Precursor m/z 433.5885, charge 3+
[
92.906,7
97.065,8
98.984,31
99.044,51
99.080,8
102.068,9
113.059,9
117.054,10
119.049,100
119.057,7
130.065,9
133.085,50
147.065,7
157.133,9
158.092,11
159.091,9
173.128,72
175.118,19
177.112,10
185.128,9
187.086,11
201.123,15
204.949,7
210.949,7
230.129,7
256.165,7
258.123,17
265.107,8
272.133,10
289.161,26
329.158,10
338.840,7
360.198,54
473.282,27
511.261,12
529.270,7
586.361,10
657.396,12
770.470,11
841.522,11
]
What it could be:
#1 SIAWALALLAGGR, probability 0.99
Formula: C60H99N17O15; Precursor mass error: -5.4 ppm; Measured neutral mass: 1297.744 Da
Ions assigned: 157.133 -> IA-CO internal, 158.092 -> y1-NH3, 159.091 -> W immonium, 173.128 -> a2, 175.118 -> y1, 185.128 -> IA internal, 201.123 -> b2, 230.129 -> AW-CO internal, 256.165 -> ALA internal, 258.123 -> AW internal, 272.133 -> y3-NH3, 289.161 -> y3, 329.158 -> AWA internal, 360.198 -> y4, 473.282 -> y5, 511.261 -> b5-H2O, 529.270 -> b5, 586.361 -> y6, 657.396 -> y7, 841.522 -> y9

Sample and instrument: The sample analysed here came from Nitrospira moscoviensis. Sample conditions: run type: fraction series; strain: M-1; genome: NZ_CP011801.1; material: cells; medium: NOB mineral salts medium with nitrite; setting: membrane bioreactor, steady state; extract: soluble protein fraction, high pH reversed-phase fractionated; fraction: high pH fraction 8. Proteolytic enzyme: trypsin. For these measurements the instrument was Q Exactive.